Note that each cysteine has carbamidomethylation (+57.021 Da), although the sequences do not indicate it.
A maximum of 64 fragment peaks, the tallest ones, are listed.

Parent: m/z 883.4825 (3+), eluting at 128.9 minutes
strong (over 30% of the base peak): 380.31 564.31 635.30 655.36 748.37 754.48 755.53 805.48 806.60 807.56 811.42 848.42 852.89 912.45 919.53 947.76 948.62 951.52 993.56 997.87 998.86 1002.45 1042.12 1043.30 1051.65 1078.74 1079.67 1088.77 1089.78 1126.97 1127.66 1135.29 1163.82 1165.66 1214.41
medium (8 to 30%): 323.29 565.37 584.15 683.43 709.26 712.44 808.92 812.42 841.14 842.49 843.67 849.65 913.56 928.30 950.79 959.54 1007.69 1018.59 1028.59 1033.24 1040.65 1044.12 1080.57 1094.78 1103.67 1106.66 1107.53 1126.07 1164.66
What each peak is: [(323.29, "y3"), (380.31, "y4"), (564.31, "y6"), (565.37, "y6 isotope"), (584.15, "b7"), (635.30, "y7"), (655.36, "b8"), (748.37, "y8"), (754.48, "b9 or y17^2+"), (805.48, "y9"), (806.60, "y9 isotope"), (811.42, "b10"), (812.42, "b10 isotope"), (842.49, "b20-H2O^2+"), (912.45, "b11"), (919.53, "y21^2+"), (947.76, "y11"), (950.79, "b23^2+"), (997.87, "y23^2+"), (1007.69, "b24^2+"), (1018.59, "y12"), (1033.24, "y24^2+"), (1040.65, "b13"), (1078.74, "b26^2+"), (1126.07, "b27-H2O^2+"), (1135.29, "b27^2+"), (1163.82, "b28^2+"), (1165.66, "y13")]
Assignment: AAEAVAAAVGTGATTAAVM[+15.9949]AAAGIAAIGPAK[+8.0142] (prob. 99%)
PTMs: oxidation on M19 and a heavy SILAC label on K31; Elemental formula: C107[13C]6H194N30[15N]2O38S; Precursor mass error: +6.1 ppm; Share of listed intensity explained: 44%; Source protein: Microtubule-associated protein 1B (MAP1B, P46821); Protein's organism: Homo sapiens; Precursor neutral mass: 2647.426 Da; Stretches of unproven order: A1-A7, V9-G10, G12-A13, T14-V18, P29-K31

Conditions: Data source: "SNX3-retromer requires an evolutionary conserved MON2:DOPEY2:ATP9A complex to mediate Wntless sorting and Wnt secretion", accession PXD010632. Sample origin: Homo sapiens. Digestion: trypsin. Instrument = LTQ Orbitrap Velos; fragmentation = CID. Fragment tolerance: 0.5 m/z.